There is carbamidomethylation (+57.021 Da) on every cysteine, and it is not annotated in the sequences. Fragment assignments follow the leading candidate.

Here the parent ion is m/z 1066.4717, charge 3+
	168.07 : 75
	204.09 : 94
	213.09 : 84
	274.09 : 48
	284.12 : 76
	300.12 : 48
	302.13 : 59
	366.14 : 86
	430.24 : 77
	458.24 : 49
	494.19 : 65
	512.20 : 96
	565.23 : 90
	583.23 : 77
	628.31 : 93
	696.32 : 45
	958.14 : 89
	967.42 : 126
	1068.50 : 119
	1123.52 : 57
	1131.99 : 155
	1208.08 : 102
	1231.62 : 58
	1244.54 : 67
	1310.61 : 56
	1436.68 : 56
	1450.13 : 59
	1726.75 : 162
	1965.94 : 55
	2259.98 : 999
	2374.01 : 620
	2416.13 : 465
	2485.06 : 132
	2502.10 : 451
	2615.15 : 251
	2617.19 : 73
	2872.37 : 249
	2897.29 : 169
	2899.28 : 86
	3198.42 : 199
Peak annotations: 1726.75 = y_16, 2259.98 = y_20, 2374.01 = y_21, 2615.15 = y_23, 213.09 = b_2, 300.12 = b_3, 512.20 = b_5, 583.23 = b_6, 696.32 = b_7, 2485.06 = y_22-NH3, 494.19 = b_5-H2O, 565.23 = b_6-H2O, 284.12 = internal PDA
Possible sequences:
- [+26.0157]-EGSPDALQNPCYIGTHGCDTNAACRPGPR (prob. 30%)

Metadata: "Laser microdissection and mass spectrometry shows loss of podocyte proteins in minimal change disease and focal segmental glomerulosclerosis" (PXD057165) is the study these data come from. Organism(s): Homo sapiens. Recorded for this sample: material: kidney glomeruli (laser-microdissected, FFPE biopsy); clinical group: primary focal segmental glomerulosclerosis. The protease here was trypsin. The instrument in this experiment was Q Exactive.